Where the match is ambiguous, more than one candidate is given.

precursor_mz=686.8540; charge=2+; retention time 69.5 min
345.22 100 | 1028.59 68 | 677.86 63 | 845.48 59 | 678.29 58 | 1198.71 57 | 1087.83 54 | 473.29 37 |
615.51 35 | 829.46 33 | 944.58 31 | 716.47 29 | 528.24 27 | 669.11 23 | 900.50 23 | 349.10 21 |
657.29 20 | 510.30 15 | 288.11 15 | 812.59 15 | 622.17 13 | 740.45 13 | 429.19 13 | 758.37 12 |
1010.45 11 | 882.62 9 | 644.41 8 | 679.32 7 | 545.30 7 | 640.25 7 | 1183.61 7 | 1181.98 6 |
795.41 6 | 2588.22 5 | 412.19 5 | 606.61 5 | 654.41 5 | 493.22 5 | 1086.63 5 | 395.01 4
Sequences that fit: {"AATNAVETAAQGLR": 0.99}
Modifications: none; Molecular formula: C56H97N19O21; Calculated monoisotopic mass: 1371.7106 Da; Precursor mass error: -12.5 ppm; Intensity explained: 72%; Cleavages seen: 9 of 13; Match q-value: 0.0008; Source protein: Dodecin domain-containing protein (dnm_095250, A0A975BX52); Position in protein: 22-35
Peak identities: 288.11 y2+ | 345.22 y3+ | 412.19 b5-NH3+ | 429.19 b5+ | 473.29 y4+ | 510.30 b6-H2O+ | 528.24 b6+ | 615.51 y6+ | 640.25 b7-NH3+ | 657.29 b7+ | 677.86 p-H2O++ | 716.47 y7+ | 740.45 b8-H2O+ | 758.37 b8+ | 829.46 b9+ | 845.48 y8+ | 900.50 b10+ | 944.58 y9+ | 1010.45 b11-H2O+ | 1028.59 b11+ | 1198.71 b13+

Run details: Organism of origin: Desulfonema magnum str. Montpellier. Recorded for this sample: material: cells; medium: benzoate; extract: whole-cell lysate, in-solution tryptic digest (shotgun). Digestion of the proteins employed trypsin. The measurements were made on Bruker Daltonics amaZon series. MS2 resolution: low (0.5 m/z tolerance).